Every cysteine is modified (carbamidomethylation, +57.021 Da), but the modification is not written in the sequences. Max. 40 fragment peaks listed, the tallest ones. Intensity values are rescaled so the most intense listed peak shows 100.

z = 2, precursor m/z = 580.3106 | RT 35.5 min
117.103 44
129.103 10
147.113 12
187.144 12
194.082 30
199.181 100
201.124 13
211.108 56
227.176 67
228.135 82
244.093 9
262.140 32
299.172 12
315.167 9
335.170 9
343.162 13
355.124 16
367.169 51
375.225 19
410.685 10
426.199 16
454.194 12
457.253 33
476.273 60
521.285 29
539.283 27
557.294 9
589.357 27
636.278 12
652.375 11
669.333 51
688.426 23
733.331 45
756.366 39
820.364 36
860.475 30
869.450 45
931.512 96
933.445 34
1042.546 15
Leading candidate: VQAGDVITIDK as its M+1 isotope
Certainty: 90%
Not ruled out: n/a
Molecular formula: C50H87N13O18
Source protein: RuvB-like 2 (RUVBL2, Q9Y230)
Position in protein: 187-197
Organism: Homo sapiens
Measured neutral mass: 1158.607 Da (M+1 peak)
Order taken from the database: V1-Q2, G4-D5
Peak identities: 931.512 (y9); 228.135 (b2); 476.273 (y4); 211.108 (b2-17); 457.253 (y9-18^2); 262.140 (y2); 860.475 (y8); 521.285 (y10-18^2); 589.357 (y5); 688.426 (y6); 375.225 (y3); 1042.546 (y10-17); 343.162 (internal AGDV); 454.194 (b5-17); 299.172 (b3); 147.113 (y1); 129.103 (y1-18); 244.093 (internal AGD)

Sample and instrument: The sample was obtained from Homo sapiens. Digestion of the proteins employed trypsin. MS2 fragmentation method: HCD.